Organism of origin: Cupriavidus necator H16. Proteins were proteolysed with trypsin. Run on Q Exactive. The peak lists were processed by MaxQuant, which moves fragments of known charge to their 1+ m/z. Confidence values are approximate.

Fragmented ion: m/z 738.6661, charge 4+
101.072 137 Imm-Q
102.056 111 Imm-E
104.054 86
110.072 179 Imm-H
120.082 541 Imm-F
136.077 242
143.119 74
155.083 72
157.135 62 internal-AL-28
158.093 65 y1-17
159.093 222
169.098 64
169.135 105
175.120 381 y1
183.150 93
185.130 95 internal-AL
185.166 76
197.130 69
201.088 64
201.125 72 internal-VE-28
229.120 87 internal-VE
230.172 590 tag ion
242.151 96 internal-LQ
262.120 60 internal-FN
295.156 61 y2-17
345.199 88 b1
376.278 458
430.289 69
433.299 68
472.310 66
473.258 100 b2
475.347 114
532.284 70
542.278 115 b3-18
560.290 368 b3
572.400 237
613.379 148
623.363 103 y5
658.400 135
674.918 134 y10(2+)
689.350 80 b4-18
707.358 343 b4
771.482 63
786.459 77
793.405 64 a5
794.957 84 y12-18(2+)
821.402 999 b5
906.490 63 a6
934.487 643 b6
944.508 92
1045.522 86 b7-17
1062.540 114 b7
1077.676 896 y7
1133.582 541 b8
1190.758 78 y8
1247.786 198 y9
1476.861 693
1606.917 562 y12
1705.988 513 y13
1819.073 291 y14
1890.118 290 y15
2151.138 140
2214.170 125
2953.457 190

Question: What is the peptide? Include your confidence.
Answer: [TMT6plex]-DQSFNLQALVEETGLPK[TMT6plex]PTLHR 0.99

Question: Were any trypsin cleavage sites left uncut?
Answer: None were missed.

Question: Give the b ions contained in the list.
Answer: b1, b2, b3, b4, b5, b6, b7 and b8.

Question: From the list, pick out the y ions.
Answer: y1, y5, y7, y8, y9, y10, y12, y13, y14 and y15.

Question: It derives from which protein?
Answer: IclR family transcriptional regulator (H16_B1889, Q0K003), residues 33 to 54.